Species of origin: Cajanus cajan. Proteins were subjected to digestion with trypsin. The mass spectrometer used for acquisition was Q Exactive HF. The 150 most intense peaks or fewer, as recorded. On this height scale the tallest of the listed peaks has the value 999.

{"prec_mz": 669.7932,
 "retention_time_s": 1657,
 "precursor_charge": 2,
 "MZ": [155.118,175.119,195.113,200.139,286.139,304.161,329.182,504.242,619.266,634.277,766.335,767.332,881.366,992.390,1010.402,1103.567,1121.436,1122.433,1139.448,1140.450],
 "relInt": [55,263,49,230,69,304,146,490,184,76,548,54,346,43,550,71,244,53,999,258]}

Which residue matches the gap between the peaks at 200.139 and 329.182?
Measured gap 129.043 versus residue mass 129.043: a match to glutamate (E).

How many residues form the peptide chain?
The peptide is 11 residues long.

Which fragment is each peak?
175.12 is y1, 200.14 is b2, 304.16 is y2, 329.18 is b3, 504.24 is y4, 619.27 is y5, 634.28 is y10++, 766.34 is y6, 767.33 is y6 iso1, 881.37 is y7, 992.39 is y8-H2O, 1010.40 is y8, 1121.44 is y9-H2O, 1122.43 is y9-H2O iso1, 1139.45 is y9, 1140.45 is y9 iso1

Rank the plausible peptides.
* AKEEDFDAEER - 0.99

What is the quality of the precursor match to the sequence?
The expected m/z is 669.7940, making the error -1.3 ppm.

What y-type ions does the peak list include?
y1, y2, y4, y5, y6, y7, y8, y9 and y10.

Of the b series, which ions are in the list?
b2 and b3.